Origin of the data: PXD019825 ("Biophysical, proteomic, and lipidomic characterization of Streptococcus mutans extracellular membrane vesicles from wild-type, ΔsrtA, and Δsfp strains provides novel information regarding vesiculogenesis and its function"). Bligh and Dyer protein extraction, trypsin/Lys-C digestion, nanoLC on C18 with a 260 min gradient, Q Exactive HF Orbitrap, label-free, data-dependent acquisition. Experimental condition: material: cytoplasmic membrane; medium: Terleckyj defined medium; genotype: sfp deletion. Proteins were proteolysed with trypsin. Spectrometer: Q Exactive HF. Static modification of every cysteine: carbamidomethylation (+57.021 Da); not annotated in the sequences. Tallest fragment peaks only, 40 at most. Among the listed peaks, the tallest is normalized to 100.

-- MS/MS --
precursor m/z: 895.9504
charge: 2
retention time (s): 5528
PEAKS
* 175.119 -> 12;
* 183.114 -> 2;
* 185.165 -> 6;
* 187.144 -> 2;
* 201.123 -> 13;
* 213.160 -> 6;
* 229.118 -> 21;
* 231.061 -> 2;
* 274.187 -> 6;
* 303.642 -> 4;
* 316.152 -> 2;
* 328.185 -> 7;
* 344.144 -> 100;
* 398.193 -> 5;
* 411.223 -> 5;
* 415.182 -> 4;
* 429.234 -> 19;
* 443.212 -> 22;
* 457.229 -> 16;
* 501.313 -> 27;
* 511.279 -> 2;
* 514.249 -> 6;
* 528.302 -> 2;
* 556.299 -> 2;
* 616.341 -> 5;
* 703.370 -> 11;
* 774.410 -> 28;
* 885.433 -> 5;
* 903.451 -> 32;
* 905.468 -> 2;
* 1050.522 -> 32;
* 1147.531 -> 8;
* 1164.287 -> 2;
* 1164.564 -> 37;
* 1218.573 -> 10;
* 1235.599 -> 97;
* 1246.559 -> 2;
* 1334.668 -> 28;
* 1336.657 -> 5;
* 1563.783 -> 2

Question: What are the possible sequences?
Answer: IDDLVANFEASDNIVR
Probability: 0.99
Other possibilities: nothing close

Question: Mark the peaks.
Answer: 344.14 b3+; 1235.60 y11+; 1164.56 y10+; 1050.52 y9+; 903.45 y8+; 1334.67 y12+; 774.41 y7+; 501.31 y4+; 443.21 int DDLV; 229.12 b2+; 429.23 a4+; 457.23 b4+; 201.12 a2+; 175.12 y1+; 703.37 y6+; 1218.57 y11-NH3+; 1147.53 y10-NH3+; 328.19 int DLV; 185.17 int LV-CO; 213.16 int LV; 274.19 y2+; 885.43 y8-H2O+; 616.34 y5+; 231.06 int DD; 528.30 a5+; 556.30 b5+; 316.15 a3+

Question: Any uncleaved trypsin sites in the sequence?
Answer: It has none.

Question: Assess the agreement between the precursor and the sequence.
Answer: From the calculated m/z, 895.9496, an error of +0.9 ppm follows.

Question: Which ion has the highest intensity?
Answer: m/z 344.144 is assigned as b3+, that is, the first 3 residues (IDD), charge 1+.

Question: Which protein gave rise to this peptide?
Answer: D-3-phosphoglycerate dehydrogenase (IGS65_000500, A0AAX1K2S6), residues 370 to 385.